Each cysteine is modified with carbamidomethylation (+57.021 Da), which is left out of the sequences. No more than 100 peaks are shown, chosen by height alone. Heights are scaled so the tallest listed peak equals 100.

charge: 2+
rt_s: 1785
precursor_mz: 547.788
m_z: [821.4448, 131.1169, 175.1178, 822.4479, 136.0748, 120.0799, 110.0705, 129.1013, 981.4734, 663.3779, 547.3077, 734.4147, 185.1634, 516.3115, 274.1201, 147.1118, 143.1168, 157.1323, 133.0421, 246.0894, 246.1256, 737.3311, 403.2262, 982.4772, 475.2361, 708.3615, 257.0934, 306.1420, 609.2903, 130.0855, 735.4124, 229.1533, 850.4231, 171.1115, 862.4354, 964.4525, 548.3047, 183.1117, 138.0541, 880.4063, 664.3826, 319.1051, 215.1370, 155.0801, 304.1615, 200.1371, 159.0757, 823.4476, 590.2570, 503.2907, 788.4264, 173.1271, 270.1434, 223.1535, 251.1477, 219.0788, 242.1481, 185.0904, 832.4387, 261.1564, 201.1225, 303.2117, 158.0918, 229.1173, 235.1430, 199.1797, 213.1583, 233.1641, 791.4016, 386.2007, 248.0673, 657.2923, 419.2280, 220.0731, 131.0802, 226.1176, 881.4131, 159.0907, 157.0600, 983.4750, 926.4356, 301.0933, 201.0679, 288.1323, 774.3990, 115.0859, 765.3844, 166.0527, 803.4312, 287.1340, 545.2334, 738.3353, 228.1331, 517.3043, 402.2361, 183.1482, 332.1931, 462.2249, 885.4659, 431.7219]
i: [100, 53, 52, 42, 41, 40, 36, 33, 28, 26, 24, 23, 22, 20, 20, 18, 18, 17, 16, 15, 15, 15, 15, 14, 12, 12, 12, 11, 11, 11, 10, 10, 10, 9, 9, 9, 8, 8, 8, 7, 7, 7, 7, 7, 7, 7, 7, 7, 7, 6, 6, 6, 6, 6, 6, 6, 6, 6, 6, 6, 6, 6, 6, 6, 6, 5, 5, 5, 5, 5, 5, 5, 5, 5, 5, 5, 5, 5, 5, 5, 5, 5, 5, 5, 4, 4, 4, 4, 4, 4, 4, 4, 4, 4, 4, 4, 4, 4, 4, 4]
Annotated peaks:
- immonium F, 120.0799
- immonium C(cam), 133.0421
- y1-NH3, 158.0918
- y1, 175.1178
- a2, 246.1256
- b2, 274.1201
- y2-NH3, 287.1340
- int. SAF-H2O, 288.1323
- int. CSA-H2O, 301.0933
- y2, 304.1615
- int. SAF, 306.1420
- int. CSA, 319.1051
- y5^2+, 332.1931
- y3-NH3, 386.2007
- y3, 403.2262
- int. SAFI, 419.2280
- y4, 516.3115
- y5, 663.3779
- y5 isotope, 664.3826
- y6, 734.4147
- y6 isotope, 735.4124
- b7, 791.4016
- y7-H2O, 803.4312
- y7, 821.4448
- y7 isotope, 822.4479
- y7 2nd isotope, 823.4476
- y8-NH3, 964.4525
- y8, 981.4734
- y8 isotope, 982.4772
- y8 2nd isotope, 983.4750
Suggested sequence: LCSAFIVER (very high)
Formula: C48H79N13O14S | Precursor neutral mass: 1093.561 Da | Residues the ladder does not order: none

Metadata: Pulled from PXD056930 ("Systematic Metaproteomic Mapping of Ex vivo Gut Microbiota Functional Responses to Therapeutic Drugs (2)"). Sample details: organism: human gut metagenome; material: feces (ex vivo cultured gut microbiota). Proteins were subjected to digestion with trypsin. Tandem mass spectra were obtained on Orbitrap Exploris 480 by means of HCD fragmentation.